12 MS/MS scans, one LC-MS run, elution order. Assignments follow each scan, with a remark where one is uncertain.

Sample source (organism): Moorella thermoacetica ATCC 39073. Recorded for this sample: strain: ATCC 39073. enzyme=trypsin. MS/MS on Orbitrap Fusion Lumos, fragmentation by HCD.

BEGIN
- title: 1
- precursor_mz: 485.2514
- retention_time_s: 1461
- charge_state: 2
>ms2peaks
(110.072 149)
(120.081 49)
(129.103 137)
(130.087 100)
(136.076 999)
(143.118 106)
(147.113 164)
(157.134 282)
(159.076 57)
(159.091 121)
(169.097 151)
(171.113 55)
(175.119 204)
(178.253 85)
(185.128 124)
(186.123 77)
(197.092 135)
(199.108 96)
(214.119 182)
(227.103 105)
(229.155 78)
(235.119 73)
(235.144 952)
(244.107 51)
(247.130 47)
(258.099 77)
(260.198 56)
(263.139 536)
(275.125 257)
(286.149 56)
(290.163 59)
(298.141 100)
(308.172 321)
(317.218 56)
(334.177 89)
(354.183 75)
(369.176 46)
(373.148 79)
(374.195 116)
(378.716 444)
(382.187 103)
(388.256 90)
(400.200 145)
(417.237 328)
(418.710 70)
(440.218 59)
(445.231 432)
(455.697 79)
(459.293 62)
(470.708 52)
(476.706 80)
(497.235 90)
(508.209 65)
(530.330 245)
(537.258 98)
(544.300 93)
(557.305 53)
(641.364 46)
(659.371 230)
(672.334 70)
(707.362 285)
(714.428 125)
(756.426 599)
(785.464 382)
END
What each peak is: [(110.072, "immonium H"), (120.081, "immonium F"), (136.076, "immonium Y"), (235.144, "a2"), (263.139, "b2"), (308.172, "AVH internal"), (334.177, "b3"), (354.183, "b6²⁺"), (374.195, "VHH internal"), (382.187, "y3-H2O"), (400.200, "y3"), (445.231, "AVHH internal"), (537.258, "y4"), (707.362, "b6")]
Possible sequences:
1) YVAVHHPF 0.55
2) none of these 0.45

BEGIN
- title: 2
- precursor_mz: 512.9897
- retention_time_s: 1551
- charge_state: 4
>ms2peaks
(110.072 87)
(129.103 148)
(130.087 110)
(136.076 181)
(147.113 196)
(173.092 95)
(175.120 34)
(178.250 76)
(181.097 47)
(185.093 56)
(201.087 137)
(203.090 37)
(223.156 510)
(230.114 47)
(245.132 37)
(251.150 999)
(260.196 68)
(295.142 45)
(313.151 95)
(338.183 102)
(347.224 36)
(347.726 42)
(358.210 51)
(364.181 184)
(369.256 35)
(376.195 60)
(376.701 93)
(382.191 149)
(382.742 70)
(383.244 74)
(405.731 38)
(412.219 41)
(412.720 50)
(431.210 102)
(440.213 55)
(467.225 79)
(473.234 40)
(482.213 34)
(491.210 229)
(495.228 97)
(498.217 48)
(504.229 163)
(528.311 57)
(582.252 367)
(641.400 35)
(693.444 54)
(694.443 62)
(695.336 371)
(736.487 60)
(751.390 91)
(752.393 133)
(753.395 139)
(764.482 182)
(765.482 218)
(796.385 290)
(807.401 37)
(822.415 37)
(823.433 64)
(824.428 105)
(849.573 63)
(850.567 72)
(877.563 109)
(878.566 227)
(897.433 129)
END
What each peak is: [(110.072, "immonium H"), (129.103, "y1-H2O"), (130.087, "y1-NH3"), (136.076, "immonium Y"), (147.113, "y1")]
Possible sequences:
1) YQGGSNAGHTVMVGHEEFK picked at isotope +1 0.30
2) none of these 0.70

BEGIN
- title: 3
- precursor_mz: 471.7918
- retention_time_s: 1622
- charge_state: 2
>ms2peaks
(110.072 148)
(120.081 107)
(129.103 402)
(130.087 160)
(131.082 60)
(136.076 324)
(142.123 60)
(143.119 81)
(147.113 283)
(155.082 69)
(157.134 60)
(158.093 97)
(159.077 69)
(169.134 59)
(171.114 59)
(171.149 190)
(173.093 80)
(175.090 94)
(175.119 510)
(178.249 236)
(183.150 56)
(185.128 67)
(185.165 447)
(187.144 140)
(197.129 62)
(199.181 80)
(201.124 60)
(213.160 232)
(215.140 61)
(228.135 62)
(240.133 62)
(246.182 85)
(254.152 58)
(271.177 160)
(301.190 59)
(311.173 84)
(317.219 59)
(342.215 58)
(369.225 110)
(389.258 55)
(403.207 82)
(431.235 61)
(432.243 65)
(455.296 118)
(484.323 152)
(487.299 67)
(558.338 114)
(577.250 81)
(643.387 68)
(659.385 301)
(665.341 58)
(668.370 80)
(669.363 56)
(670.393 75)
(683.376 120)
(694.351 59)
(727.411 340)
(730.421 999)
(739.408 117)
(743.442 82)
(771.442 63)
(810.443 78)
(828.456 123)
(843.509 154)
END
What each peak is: [(158.093, "y1-NH3"), (175.119, "y1"), (185.165, "a2"), (213.160, "b2"), (342.215, "y3-NH3"), (487.299, "y4"), (558.338, "y5"), (659.385, "y6"), (730.421, "y7"), (843.509, "y8")]
Possible sequences:
1) VLATAQLAR 0.95
Formula: C41H75N13O12 | Precursor mass error: +3.4 ppm | Termini: one end was not made by the enzyme

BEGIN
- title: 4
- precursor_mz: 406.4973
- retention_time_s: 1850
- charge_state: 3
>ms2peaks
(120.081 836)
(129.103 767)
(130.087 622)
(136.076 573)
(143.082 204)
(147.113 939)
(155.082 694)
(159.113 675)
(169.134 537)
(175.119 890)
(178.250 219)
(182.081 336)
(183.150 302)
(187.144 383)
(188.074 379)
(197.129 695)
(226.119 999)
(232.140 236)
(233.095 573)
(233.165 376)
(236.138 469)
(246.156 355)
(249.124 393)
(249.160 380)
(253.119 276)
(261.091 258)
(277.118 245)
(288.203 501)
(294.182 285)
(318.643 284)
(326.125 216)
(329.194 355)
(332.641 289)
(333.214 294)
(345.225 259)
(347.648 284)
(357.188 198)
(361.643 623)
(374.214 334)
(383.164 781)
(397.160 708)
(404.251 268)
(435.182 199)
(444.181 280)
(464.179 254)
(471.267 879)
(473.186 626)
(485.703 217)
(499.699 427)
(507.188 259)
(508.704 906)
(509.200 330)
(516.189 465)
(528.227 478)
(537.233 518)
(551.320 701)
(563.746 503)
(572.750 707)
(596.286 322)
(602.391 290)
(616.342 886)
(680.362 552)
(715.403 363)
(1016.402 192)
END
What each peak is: [(159.113, "a2"), (175.119, "y1"), (226.119, "b3-H2O"), (288.203, "y2"), (507.188, "y9-H2O²⁺"), (516.189, "y9²⁺")]
Possible sequences:
1) SVGEGESMDIR + a calcium ion in place of two protons (+37.947 Da) (site open) 0.35
2) none of these 0.65

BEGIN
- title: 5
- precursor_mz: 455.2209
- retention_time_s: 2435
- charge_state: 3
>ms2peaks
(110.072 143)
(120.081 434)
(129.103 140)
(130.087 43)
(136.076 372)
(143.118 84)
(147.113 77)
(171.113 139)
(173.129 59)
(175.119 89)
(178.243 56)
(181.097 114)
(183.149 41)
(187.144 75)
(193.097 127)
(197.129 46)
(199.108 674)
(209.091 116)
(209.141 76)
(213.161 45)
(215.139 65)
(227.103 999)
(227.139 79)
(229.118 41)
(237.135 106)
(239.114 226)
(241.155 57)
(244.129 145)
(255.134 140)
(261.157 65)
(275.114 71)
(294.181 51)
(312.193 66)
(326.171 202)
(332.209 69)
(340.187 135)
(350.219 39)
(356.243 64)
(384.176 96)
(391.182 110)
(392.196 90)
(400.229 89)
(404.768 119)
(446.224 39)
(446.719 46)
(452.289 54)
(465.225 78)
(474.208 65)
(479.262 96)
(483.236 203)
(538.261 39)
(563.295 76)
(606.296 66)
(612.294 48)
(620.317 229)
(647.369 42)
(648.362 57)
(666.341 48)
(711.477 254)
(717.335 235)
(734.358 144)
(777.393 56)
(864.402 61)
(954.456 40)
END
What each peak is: [(110.072, "immonium H"), (129.103, "y1-H2O"), (130.087, "y1-NH3"), (136.076, "immonium Y"), (147.113, "y1"), (209.141, "a2"), (237.135, "b2"), (244.129, "y2-NH3"), (261.157, "y2"), (332.209, "b3-H2O"), (350.219, "b3"), (392.196, "y3"), (479.262, "b4"), (606.296, "y5")]
Possible sequences:
1) HVLEYDDVMNK picked at isotope +1 0.90
Formula: C59H91N15O20S

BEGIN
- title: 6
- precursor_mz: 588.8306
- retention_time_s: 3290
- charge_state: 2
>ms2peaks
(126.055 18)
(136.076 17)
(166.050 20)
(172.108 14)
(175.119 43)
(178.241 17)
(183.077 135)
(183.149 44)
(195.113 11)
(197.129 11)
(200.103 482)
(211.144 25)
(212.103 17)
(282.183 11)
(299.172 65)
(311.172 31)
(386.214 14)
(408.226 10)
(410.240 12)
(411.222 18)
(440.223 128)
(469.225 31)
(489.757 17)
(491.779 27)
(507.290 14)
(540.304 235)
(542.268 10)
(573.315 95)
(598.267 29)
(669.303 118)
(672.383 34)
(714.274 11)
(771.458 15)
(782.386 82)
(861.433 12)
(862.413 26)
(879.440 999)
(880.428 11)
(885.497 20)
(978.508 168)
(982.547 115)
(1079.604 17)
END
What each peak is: [(175.119, "y1"), (195.113, "b2"), (491.779, "y9²⁺"), (540.304, "y10²⁺"), (573.315, "y5"), (672.383, "y6"), (771.458, "y7"), (885.497, "y8"), (982.547, "y9"), (1079.604, "y10")]
Possible sequences:
1) PPPNVVPFPGR 0.99
Formula: C56H85N15O13 | Precursor mass error: +1.3 ppm | Termini: one end was not made by the enzyme

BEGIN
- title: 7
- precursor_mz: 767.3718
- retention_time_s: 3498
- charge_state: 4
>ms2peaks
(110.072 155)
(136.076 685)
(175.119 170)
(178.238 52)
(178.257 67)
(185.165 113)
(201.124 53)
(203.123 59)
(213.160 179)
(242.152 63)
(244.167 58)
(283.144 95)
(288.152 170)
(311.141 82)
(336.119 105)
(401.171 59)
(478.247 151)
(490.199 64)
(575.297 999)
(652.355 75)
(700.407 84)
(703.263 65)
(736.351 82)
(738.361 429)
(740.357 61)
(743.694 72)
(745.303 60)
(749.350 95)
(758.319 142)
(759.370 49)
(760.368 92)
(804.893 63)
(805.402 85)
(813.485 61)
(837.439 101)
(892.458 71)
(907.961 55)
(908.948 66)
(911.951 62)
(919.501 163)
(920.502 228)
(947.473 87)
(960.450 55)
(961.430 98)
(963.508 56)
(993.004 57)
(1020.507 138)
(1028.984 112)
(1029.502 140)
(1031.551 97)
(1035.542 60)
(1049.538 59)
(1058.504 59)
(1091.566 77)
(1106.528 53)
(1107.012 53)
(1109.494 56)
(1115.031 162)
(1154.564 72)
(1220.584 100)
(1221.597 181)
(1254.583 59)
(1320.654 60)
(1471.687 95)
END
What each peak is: [(110.072, "immonium H"), (136.076, "immonium Y"), (175.119, "y1"), (288.152, "y5²⁺"), (336.119, "b3"), (478.247, "y4"), (490.199, "b5-H2O"), (575.297, "y5"), (738.361, "y6"), (743.694, "b20³⁺"), (837.439, "y7"), (1106.528, "b20-NH3²⁺"), (1115.031, "b20²⁺"), (1154.564, "y20²⁺"), (1220.584, "b11"), (1221.597, "b11+i"), (1254.583, "y11")]
Possible sequences:
1) GDYATIHPIDHVNLHQSTNDVYPTAMR picked at isotope +1 0.90
Formula: C133H201N39O43S

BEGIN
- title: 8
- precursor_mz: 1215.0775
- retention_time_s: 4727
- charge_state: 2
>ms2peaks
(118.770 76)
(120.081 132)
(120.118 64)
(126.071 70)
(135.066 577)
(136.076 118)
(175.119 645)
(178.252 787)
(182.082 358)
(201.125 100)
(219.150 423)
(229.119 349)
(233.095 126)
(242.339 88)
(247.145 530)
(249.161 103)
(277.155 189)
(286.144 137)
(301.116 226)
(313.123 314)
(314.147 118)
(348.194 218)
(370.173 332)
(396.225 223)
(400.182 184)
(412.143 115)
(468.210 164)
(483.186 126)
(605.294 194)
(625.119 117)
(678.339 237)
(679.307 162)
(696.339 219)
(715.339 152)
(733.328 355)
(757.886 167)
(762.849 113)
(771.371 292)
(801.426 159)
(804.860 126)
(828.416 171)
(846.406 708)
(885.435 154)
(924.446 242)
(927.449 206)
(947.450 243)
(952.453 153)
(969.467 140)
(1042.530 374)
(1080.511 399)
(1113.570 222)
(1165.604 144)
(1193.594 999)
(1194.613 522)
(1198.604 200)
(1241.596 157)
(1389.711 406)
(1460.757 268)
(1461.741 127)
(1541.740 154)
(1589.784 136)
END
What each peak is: [(120.081, "immonium F"), (136.076, "immonium Y"), (182.082, "y1"), (219.150, "a2"), (247.145, "b2"), (301.116, "NGE internal"), (313.123, "y2"), (314.147, "AQN internal"), (348.194, "b3"), (396.225, "PVAQ internal"), (400.182, "NGEV internal"), (468.210, "PGSPE internal"), (952.453, "b9"), (1080.511, "b10"), (1165.604, "a11"), (1193.594, "b11"), (1389.711, "b13"), (1460.757, "b14")]
Possible sequences:
1) VFTPGSPEHQLPVAQNGEVEMY 0.90
Formula: C108H161N27O35S | Precursor mass error: +1.5 ppm | Termini: one end was not made by the enzyme

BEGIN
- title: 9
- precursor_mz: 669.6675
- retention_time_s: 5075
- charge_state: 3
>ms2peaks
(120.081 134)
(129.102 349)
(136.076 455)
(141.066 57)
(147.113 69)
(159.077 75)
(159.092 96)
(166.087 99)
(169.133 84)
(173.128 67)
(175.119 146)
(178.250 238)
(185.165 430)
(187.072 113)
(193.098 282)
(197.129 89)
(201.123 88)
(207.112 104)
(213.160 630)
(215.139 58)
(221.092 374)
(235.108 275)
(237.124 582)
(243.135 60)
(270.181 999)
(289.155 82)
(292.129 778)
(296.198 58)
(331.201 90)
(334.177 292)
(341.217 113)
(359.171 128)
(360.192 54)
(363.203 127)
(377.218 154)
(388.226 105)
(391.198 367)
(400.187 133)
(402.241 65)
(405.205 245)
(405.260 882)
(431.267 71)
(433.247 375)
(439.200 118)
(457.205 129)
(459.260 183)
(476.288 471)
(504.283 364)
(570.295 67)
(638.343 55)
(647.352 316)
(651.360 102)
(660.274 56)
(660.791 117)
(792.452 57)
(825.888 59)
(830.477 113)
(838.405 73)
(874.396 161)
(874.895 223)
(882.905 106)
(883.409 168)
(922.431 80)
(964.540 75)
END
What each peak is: -
Possible sequences: no confident match

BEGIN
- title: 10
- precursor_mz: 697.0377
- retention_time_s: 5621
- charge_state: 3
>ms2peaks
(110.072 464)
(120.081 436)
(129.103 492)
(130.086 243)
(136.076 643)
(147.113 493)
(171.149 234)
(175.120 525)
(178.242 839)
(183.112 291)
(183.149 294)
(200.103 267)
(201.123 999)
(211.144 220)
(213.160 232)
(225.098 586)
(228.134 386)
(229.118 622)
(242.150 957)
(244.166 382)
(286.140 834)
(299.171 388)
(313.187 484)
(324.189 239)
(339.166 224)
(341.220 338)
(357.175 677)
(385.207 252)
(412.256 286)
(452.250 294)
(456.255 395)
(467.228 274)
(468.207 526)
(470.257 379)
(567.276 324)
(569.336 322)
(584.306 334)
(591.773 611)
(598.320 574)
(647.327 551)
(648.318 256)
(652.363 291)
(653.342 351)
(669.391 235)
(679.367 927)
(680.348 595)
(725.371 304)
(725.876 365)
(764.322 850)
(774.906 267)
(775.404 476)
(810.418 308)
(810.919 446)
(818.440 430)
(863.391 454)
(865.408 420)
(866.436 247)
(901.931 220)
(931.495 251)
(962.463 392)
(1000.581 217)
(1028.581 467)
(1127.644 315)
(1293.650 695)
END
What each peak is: -
Possible sequences: unassigned

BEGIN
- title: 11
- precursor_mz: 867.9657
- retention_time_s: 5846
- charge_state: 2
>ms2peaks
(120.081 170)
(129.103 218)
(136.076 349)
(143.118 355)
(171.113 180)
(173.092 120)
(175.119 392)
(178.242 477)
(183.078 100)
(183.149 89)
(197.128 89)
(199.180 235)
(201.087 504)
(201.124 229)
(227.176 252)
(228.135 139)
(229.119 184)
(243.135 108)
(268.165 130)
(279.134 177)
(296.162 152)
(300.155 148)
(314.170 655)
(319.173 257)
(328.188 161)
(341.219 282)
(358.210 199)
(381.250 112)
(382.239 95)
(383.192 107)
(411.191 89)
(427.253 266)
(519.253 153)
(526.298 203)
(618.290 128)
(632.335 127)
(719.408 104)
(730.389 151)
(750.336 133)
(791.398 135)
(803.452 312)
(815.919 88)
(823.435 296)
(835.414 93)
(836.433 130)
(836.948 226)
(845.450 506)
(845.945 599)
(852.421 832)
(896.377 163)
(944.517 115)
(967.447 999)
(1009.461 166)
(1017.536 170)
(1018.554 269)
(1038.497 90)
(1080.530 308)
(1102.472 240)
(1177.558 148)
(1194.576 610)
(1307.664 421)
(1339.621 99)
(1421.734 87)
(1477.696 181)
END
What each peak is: [(136.076, "immonium Y"), (173.092, "a2"), (175.119, "y1"), (183.078, "b2-H2O"), (199.180, "LL-CO internal"), (201.087, "b2"), (201.124, "LD-CO internal"), (227.176, "LL internal"), (228.135, "LN internal"), (229.119, "LD internal"), (296.162, "b3-H2O"), (314.170, "b3"), (319.173, "y3"), (341.219, "LLN internal"), (427.253, "b4"), (519.253, "y5"), (632.335, "y6"), (852.421, "y8"), (967.447, "y9"), (1080.530, "y10"), (1177.558, "y11-NH3"), (1194.576, "y11"), (1307.664, "y12")]
Possible sequences:
1) EALLLNLDGYLAEGSR picked at isotope +1 0.90
Formula: C76H124N20O26

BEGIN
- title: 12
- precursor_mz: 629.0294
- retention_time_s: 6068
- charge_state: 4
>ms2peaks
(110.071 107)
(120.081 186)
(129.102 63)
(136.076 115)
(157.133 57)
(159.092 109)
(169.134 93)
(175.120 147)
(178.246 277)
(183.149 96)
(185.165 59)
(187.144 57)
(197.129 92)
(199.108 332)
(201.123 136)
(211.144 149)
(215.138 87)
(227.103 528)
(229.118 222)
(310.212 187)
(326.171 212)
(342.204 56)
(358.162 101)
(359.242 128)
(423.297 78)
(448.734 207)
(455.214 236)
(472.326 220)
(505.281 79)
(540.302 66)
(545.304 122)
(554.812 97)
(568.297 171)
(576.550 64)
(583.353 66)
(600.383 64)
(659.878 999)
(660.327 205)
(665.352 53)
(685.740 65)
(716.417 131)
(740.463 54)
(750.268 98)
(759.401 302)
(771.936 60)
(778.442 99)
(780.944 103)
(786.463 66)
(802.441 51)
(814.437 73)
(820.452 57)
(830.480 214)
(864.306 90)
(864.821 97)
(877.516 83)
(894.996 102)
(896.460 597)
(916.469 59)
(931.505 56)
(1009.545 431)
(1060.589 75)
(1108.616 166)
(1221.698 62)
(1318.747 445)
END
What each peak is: [(110.071, "immonium H"), (120.081, "immonium F"), (159.092, "immonium W"), (175.120, "y1"), (359.242, "y3"), (472.326, "y4"), (583.353, "y5-NH3"), (600.383, "y5"), (685.740, "b12²⁺"), (750.268, "b13²⁺"), (786.463, "y6")]
Possible sequences:
1) FAC(cam)VDGPEFDGHEIDWQLALR and a calcium ion in place of two protons (+37.947 Da), position not fixed by the fragments 0.40
2) none of these 0.60